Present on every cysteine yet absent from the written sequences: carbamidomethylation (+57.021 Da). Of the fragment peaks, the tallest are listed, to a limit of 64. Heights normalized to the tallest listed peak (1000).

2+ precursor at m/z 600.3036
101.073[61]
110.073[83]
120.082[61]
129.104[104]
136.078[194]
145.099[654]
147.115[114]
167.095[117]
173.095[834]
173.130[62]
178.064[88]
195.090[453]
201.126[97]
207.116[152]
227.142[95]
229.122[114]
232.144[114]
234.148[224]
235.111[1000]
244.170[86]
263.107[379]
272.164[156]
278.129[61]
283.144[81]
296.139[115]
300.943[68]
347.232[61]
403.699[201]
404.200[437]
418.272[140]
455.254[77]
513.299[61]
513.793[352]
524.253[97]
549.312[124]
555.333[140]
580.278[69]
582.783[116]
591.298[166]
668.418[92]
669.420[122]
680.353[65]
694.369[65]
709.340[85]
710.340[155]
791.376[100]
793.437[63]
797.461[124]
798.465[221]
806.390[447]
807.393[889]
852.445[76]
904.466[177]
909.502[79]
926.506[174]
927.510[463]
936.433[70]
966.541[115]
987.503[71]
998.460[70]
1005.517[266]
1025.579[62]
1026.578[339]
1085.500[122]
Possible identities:
1. GHTLEENMLR - 0.90
Modified residues: none
Elemental formula: C49H82N16O17S
Intensity explained: 13%
Backbone bonds with an ion: 3 of 9
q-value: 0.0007
Protein match: acetyl-CoA carboxytransferase (RAK27_06100, A0AAW9JSG3)
Fragment ions: 110.073 is H immonium, 167.095 is a2, 195.090 is b2, 278.129 is b3-H2O, 296.139 is b3, 591.298 is parent-H2O++, 791.376 is y6, 904.466 is y7, 987.503 is y8-H2O, 1005.517 is y8
Further peaks fit a co-eluting peptide: TAVEELHAISK [z=2] - 147.115 is y1, 173.095 is b2, 234.148 is y2, 272.164 is b3, 347.232 is y3, 418.272 is y4, 555.333 is y5, 668.418 is y6, 797.461 is y7, 926.506 is y8, 1025.579 is y9

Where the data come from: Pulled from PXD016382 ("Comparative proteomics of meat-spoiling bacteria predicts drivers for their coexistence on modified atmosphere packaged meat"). The proteins had been digested by trypsin. Acquisition details: instrument Q Exactive HF-X, fragmentation HCD.